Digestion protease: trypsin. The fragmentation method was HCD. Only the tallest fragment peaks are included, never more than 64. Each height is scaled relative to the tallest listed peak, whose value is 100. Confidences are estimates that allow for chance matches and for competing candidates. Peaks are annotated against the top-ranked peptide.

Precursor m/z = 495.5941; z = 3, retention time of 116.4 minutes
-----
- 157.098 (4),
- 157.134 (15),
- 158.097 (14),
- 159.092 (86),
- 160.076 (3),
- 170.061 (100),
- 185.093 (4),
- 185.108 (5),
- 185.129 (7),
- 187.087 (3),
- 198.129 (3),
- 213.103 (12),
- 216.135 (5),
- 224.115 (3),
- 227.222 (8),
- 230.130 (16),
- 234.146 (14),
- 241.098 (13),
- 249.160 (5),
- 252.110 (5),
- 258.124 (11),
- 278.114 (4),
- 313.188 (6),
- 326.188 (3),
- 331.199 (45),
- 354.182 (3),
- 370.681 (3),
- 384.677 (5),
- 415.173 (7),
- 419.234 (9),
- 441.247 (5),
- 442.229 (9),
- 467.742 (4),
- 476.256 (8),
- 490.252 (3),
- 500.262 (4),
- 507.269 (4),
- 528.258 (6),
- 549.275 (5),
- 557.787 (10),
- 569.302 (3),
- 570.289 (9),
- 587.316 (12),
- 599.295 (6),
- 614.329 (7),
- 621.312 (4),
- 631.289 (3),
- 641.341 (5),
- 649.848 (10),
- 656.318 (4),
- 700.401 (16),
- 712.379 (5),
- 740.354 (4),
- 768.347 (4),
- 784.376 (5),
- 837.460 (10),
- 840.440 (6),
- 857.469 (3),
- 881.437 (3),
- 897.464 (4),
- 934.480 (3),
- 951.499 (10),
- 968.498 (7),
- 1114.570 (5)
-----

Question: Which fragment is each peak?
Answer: y2 +SK at 234.146; y3 +P at 331.199; y4^2+ +Q at 230.130; y5 +Q at 587.316; y6 +I at 700.401; y7 +H at 837.460; y7^2+ at 419.234; y8 +N at 951.499; y8^2+ at 476.256; y9 +Y at 1114.570; y9^2+ at 557.787; y10^2+ +L at 614.329; y11^2+ +A at 649.848; b2 +WA at 258.124; y2-H2O at 216.135; y3-H2O at 313.188; y3-H2O^2+ at 157.098; y4-H2O at 441.247; y4-NH3 at 442.229; y5-H2O at 569.302; y5-NH3 at 570.289; y8-NH3 at 934.480; y8-NH3^2+ at 467.742; y9-NH3^2+ at 549.275; y11-NH3^2+ at 641.341; b5-NH3 at 631.289; b6-NH3 at 768.347; b6-NH3^2+ at 384.677; b7-NH3 at 881.437; internal AL-CO at 157.134; internal PS at 185.093; internal AL at 185.129; internal NH-CO at 224.115; internal NH at 252.110; internal YN at 278.114; internal YNH at 415.173; internal HIQQ at 507.269; internal LYNH at 528.258; immonium W at 159.092

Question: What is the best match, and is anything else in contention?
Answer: WALYNHIQQPSK, secure, 99%

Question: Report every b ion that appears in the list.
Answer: b2.

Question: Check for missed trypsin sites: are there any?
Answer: None present.